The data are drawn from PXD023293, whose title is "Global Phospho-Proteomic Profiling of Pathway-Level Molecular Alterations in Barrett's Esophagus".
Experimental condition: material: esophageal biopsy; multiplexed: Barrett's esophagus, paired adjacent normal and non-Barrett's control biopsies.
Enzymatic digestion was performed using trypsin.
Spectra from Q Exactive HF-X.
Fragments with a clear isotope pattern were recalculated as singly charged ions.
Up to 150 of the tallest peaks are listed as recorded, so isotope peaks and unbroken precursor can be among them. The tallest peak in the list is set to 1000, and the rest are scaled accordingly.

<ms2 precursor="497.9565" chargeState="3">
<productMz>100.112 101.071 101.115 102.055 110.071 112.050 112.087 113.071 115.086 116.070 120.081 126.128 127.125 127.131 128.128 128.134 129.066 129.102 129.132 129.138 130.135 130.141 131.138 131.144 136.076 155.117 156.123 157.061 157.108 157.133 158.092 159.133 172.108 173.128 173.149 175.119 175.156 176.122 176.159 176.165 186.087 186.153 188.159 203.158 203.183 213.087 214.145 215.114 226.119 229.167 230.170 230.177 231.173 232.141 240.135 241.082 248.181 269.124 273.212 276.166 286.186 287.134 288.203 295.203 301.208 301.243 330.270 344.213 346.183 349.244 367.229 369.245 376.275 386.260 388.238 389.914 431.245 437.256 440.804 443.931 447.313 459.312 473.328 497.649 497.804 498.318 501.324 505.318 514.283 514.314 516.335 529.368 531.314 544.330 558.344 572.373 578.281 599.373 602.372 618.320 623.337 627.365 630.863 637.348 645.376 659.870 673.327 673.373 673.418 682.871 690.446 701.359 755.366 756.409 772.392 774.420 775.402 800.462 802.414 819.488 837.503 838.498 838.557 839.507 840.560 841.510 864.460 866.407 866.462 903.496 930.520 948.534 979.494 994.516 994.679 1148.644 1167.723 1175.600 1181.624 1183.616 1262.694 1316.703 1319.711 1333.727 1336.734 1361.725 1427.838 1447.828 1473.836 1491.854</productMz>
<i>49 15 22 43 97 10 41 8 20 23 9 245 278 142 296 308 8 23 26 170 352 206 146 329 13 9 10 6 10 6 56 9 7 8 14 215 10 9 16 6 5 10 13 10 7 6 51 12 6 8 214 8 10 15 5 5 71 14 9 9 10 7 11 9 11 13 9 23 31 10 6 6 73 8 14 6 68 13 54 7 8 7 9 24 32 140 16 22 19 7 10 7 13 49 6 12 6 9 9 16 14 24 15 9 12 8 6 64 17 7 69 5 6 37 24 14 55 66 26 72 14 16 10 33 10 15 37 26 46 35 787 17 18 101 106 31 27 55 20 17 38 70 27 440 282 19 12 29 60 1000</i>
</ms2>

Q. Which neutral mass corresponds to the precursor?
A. (m/z − 1.00728) × 3 = 1490.848 Da.

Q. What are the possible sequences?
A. [TMT6plex]-NSLEETK[TMT6plex]GR - 99%

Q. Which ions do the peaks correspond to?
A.
* 102.055 = Imm-E
* 112.087 = Imm-R-17
* 126.128 = reporter
* 127.125 = reporter
* 127.131 = reporter
* 128.128 = reporter
* 128.134 = reporter
* 129.132 = reporter
* 129.138 = reporter
* 130.135 = reporter
* 130.141 = reporter
* 131.138 = reporter
* 131.144 = reporter
* 157.108 = y1-18
* 158.092 = y1-17
* 175.119 = y1
* 176.122 = y1 isotope
* 215.114 = y2-17
* 230.170 = whole tag
* 231.173 = whole tag isotope
* 232.141 = y2
* 295.203 = y3^2
* 344.213 = b1
* 431.245 = b2
* 516.335 = a3
* 531.314 = y7^2
* 544.330 = b3
* 572.373 = y3-17
* 630.863 = b7^2
* 645.376 = a4
* 673.373 = b4
* 673.418 = y4-17
* 690.446 = y4
* 774.420 = a5
* 802.414 = b5
* 819.488 = y5
* 930.520 = y6-18
* 948.534 = y6
* 1148.644 = y8
* 1491.854 = precursor

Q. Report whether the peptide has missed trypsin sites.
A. Number missed: 1, directly after K7.

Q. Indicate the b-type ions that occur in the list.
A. b1, b2, b3, b4, b5 and b7.